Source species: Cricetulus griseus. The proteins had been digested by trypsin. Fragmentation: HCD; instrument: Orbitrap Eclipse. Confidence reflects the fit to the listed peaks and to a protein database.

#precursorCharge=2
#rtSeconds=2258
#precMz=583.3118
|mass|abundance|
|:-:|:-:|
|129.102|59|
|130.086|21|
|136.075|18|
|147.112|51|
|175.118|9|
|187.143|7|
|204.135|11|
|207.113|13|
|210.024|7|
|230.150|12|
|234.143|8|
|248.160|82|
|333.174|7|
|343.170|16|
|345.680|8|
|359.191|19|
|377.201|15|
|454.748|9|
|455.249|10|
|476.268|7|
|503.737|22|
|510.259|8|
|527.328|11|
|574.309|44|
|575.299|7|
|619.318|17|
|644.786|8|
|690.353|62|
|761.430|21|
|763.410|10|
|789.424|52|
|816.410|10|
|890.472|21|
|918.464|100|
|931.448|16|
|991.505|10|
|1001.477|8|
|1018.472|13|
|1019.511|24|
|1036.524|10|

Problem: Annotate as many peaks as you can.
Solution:
- 129.102: y1-18
- 130.086: y1-17
- 136.075: imm. Y
- 147.112: y1
- 230.150: y2-18
- 248.160: y2
- 343.170: b3
- 345.680: b6^2
- 359.191: y3-18
- 377.201: y3
- 476.268: y4
- 510.259: b9^2
- 574.309: precursor-18^2
- 619.318: b5
- 690.353: b6
- 761.430: a7
- 789.424: b7
- 890.472: a8
- 918.464: b8
- 991.505: y9-18
- 1019.511: b9

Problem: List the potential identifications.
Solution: RADLYAVETK (confident, 99%)

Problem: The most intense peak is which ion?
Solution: m/z 918.464 is b8: the first 8 residues (RADLYAVE), charge 1+.

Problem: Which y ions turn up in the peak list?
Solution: y1, y2, y3 and y4.